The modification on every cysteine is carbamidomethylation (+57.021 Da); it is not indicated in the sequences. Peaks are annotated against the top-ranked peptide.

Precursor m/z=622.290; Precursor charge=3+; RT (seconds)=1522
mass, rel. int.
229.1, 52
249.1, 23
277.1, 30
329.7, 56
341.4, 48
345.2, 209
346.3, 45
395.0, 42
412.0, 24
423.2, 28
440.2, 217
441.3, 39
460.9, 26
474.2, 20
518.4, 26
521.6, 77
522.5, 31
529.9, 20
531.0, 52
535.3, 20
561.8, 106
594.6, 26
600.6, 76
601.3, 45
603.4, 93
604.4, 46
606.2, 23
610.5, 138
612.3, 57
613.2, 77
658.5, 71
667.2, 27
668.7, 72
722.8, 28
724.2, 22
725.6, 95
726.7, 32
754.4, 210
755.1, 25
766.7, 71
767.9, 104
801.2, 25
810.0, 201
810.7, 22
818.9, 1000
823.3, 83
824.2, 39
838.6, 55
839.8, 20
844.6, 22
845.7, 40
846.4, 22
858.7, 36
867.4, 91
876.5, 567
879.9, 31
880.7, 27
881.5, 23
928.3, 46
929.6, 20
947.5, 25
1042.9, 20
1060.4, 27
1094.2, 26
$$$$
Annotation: {"y5": 658.5, "y8^2": 518.4, "y9^2": 561.8, "y13^2": 754.4, "y14^2": 818.9, "y15^2": 876.5, "b2": 229.1, "y14-H2O^2": 810.0, "y15-H2O^2": 867.4, "b6-H2O": 612.3, "b6-NH3": 613.2, "y12^2 or b7-H2O": 725.6}
Likeliest peptide: IDEGNTLSDFDPEEKR, 99%
Formula: C78H121N21O32
Calculated monoisotopic mass: 1863.8487 Da
Matched intensity: 51%
Neutral mass: 1863.848 Da
Residues the ladder does not order: G4-L7, D9-D11, P12-R16

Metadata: Species in the dataset: Acetobacterium wieringae and Anaerotignum neopropionicum DSM 3847. Experimental condition: strain: Acetobacterium wieringae strain JM + Anaerotignum neopropionicum DSM 3847; material: cell pellet; treatment: carbon monoxide with 20 mM acetate; medium: basal medium with 1 mM formate, 0.1 g/L yeast extract, 20 mM acetate, CO/N2/CO2 (50:30:20) headspace; time: day 4; extract: SDS lysate, in-gel trypsin digest; fraction: gel slice 2. Digestion enzyme: trypsin. Fragmentation by CID; spectra measured on LTQ Orbitrap. Low-resolution MS/MS; allow 0.5 m/z on fragment masses.